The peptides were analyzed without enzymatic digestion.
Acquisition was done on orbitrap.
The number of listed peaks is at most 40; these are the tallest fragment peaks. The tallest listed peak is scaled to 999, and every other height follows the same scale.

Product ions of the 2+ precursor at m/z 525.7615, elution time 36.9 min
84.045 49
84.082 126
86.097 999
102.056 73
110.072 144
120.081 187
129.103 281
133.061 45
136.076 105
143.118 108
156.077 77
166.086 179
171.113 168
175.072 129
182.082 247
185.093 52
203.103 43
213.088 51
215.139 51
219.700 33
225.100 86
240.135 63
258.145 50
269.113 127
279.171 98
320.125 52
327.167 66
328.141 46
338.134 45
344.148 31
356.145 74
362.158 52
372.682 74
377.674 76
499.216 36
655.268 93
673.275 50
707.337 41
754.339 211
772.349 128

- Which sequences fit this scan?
  SHHHSSVIF
Reliability: high
Other candidates: none in contention

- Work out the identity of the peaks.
  y1 166.086
y2 279.171
b2 225.100
b3 362.158
b4 499.216
b6 673.275
b7 772.349
b3-H2O 344.148
b6-H2O 655.268
b6-H2O^2 328.141
b7-H2O 754.339
b7-H2O^2 377.674
internal SS 175.072
imm L/I 86.097
imm H 110.072
imm F 120.081

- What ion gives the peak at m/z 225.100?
  The m/z 225.100 peak is b2, meaning the first 2 residues (SH), charge 1+.

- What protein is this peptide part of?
  CD109 antigen (CD109, Q6YHK3), residues 1423 to 1431.

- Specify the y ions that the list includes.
  y1 and y2.

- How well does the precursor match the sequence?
  Error in ppm: +4.0 (calculated m/z 525.7594).